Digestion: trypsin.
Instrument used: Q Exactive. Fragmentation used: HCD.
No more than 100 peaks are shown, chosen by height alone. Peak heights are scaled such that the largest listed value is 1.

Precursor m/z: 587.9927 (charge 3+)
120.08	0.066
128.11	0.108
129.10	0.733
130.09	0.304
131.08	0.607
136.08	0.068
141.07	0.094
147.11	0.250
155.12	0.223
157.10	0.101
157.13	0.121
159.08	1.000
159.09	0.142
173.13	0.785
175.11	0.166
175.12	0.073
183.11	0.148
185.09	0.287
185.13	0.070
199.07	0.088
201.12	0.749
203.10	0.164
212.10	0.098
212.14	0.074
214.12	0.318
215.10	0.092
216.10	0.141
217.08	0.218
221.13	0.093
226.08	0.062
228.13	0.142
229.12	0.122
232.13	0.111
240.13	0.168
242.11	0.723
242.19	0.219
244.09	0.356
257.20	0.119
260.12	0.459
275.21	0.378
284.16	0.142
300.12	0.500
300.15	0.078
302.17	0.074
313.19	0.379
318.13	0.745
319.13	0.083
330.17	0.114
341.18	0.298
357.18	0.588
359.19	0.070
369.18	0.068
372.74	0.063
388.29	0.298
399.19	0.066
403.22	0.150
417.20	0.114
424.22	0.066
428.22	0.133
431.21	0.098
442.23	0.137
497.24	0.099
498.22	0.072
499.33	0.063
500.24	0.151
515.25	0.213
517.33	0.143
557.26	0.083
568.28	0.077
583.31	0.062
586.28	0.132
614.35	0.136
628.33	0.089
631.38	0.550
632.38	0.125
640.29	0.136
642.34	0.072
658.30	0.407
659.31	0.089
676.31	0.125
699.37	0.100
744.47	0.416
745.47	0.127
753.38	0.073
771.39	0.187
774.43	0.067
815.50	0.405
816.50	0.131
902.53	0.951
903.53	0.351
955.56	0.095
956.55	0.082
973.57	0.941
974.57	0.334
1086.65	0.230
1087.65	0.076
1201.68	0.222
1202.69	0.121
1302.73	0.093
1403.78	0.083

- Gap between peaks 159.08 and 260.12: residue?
  gap=101.04; residue=threonine (T); residue mass=101.05

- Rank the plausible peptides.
  TGTVTTDIASAINELKK
Posterior probability: 99%

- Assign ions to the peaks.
  - 147.11: y1
- 275.21: y2
- 388.29: y3
- 517.33: y4
- 631.38: y5
- 744.47: y6
- 372.74: y6^2
- 815.50: y7
- 902.53: y8
- 973.57: y9
- 1086.65: y10
- 1201.68: y11
- 1302.73: y12
- 1403.78: y13
- 159.08: b2
- 260.12: b3
- 359.19: b4
- 676.31: b7
- 129.10: y1-H2O
- 130.09: y1-NH3
- 257.20: y2-H2O
- 499.33: y4-H2O
- 614.35: y5-NH3
- 955.56: y9-H2O
- 141.07: b2-H2O
- 242.11: b3-H2O
- 341.18: b4-H2O
- 442.23: b5-H2O
- 658.30: b7-H2O
- 771.39: b8-H2O
- 131.08: a2
- 232.13: a3
- 157.13: IA-CO internal
- 173.13: TV-CO internal
- 175.11: TT-CO internal
- 183.11: TV-H2O internal
- 185.09: TT-H2O internal
- 185.13: IA internal
- 199.07: TD-H2O internal
- 201.12: TV internal
- 203.10: TT internal
- 216.10: NE-CO internal
- 217.08: TD internal
- 226.08: NE-H2O internal
- 228.13: IN internal
- 229.12: DI internal
- 242.19: LK internal
- 244.09: NE internal
- 284.16: TVT-H2O internal
- 300.12: TTD-H2O internal
- 300.15: DIA internal
- 302.17: TVT internal
- 318.13: TTD internal
- 330.17: TDI internal
- 357.18: INE internal
- 403.22: TVTT internal
- 417.20: VTTD internal
- 428.22: AINE internal
- 431.21: TTDI internal
- 319.13: TTD internal 13C
- 632.38: y5 13C
- 659.31: b7-H2O 13C
- 745.47: y6 13C
- 816.50: y7 13C
- 903.53: y8 13C
- 974.57: y9 13C
- 1087.65: y10 13C
- 1202.69: y11 13C

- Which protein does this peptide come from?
  Large ribosomal subunit protein uL1 (rplA, Q73JJ4), residues 138 to 154.